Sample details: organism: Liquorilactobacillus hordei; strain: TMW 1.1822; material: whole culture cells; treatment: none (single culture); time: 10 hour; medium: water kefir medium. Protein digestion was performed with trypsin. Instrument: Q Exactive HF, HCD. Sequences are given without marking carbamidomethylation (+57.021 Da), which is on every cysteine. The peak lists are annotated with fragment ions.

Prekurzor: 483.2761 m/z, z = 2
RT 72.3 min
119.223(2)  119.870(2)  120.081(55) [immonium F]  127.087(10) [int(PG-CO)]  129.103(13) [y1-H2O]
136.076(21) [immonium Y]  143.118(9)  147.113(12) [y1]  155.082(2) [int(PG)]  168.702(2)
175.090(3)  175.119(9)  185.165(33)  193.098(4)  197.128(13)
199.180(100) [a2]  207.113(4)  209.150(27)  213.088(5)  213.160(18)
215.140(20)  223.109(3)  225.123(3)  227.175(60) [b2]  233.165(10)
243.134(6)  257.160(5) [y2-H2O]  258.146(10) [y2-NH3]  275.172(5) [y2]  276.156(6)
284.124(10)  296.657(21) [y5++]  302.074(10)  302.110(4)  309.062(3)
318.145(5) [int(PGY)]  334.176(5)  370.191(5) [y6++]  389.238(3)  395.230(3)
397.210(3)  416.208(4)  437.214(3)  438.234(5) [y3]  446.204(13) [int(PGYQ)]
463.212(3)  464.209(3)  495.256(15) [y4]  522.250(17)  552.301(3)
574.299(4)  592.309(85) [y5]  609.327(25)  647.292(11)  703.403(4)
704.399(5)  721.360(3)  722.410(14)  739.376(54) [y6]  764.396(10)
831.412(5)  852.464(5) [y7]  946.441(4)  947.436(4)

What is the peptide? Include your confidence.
{"LLFPGYQK": 0.99}

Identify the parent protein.
GTPase HflX (hflX, A0A3S6QRH2, Liquorilactobacillus hordei), residues 357 to 364.

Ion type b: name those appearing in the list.
b2.

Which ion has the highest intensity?
The ion observed at m/z 199.180 is a2. It represents the first 2 residues (LL), charge 1+, minus CO.

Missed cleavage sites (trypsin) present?
No, none.